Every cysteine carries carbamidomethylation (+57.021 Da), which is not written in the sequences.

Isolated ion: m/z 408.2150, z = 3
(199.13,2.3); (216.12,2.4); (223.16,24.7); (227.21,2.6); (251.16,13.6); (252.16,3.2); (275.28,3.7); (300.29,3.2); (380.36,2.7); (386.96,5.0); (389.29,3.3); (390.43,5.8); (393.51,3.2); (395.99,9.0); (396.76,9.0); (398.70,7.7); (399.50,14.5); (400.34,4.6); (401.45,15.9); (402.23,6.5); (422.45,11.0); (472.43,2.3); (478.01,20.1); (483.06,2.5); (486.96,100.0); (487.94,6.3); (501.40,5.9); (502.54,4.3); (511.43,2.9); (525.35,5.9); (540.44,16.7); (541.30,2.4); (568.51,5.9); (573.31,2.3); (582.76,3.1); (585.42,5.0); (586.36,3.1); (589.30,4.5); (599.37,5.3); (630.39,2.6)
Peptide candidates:
1) SYEAGTLPEKK (confidence 99%)
Elemental formula: C54H87N13O19
Theoretical neutral mass: 1221.6241 Da
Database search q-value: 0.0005
Fragment ions:
(199.13,2.3) <?>; (216.12,2.4) <?>; (223.16,24.7) <a(2)+>; (227.21,2.6) <?>; (251.16,13.6) <b(2)+>; (252.16,3.2) <?>; (275.28,3.7) <y(2)+>; (300.29,3.2) <?>; (380.36,2.7) <?>; (386.96,5.0) <?>; (389.29,3.3) <?>; (390.43,5.8) <?>; (393.51,3.2) <?>; (395.99,9.0) <?>; (396.76,9.0) <?>; (398.70,7.7) <?>; (399.50,14.5) <?>; (400.34,4.6) <?>; (401.45,15.9) <b(8)-H2O++>; (402.23,6.5) <?>; (422.45,11.0) <y(8)++>; (472.43,2.3) <?>; (478.01,20.1) <y(9)-H2O++>; (483.06,2.5) <?>; (486.96,100.0) <y(9)++>; (487.94,6.3) <?>; (501.40,5.9) <y(4)+>; (502.54,4.3) <?>; (511.43,2.9) <?>; (525.35,5.9) <?>; (540.44,16.7) <?>; (541.30,2.4) <?>; (568.51,5.9) <y(10)++>; (573.31,2.3) <?>; (582.76,3.1) <?>; (585.42,5.0) <?>; (586.36,3.1) <?>; (589.30,4.5) <?>; (599.37,5.3) <?>; (630.39,2.6) <?>

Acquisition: The sample was taken from Magallana gigas. Conditions of this sample: material: gill mitochondria; extract: phosphoprotein-enriched mitochondrial proteins. The protease here was trypsin. Fragmentation was done with CID. MS2 resolution: low (0.5 m/z tolerance).